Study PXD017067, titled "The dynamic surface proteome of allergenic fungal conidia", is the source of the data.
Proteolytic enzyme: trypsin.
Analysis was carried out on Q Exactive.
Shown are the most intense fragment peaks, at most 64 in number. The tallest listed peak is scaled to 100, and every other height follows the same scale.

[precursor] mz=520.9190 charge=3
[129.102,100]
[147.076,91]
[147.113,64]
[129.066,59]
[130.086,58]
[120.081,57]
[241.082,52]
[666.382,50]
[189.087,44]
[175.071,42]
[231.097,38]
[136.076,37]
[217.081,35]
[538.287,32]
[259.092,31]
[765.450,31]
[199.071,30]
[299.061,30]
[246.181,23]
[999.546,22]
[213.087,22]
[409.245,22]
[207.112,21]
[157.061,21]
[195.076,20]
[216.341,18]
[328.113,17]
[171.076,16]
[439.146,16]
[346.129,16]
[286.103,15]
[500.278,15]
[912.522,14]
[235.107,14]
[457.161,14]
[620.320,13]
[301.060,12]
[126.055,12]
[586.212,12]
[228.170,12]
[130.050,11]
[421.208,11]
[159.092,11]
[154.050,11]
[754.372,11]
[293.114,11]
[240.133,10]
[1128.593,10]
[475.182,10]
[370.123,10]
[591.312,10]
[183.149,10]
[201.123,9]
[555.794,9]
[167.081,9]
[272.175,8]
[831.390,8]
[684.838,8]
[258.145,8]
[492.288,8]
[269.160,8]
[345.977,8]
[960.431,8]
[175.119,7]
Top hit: SSEEESFVKEYVK (0.99)
Modified residues: none
Mass error: -0.2 ppm
Matched intensity: 71%
Backbone bonds with an ion: 10 of 12
Measured neutral mass: 1559.735 Da
Annotation:
immonium F: 120.081
y1-H2O: 129.102
y1-NH3: 130.086
immonium Y: 136.076
a2: 147.076
y1: 147.113
b2-H2O: 157.061
b2: 175.071
int SE-CO: 189.087
int SE-H2O: 199.071
int SF-CO: 207.112
int SE: 217.081
y2-H2O: 228.170
int EE-CO: 231.097
int SF: 235.107
int KE-H2O: 240.133
int EE-H2O: 241.082
y2: 246.181
int KE: 258.145
int EE: 259.092
b3-H2O: 286.103
int EY: 293.114
y3: 409.245
int KEY: 421.208
y8 2+: 500.278
y4: 538.287
y9-H2O 2+: 555.794
y10-H2O 2+: 620.320
y5: 666.382
y11-H2O 2+: 684.838
y6: 765.450
y7: 912.522
y8: 999.546
y9: 1128.593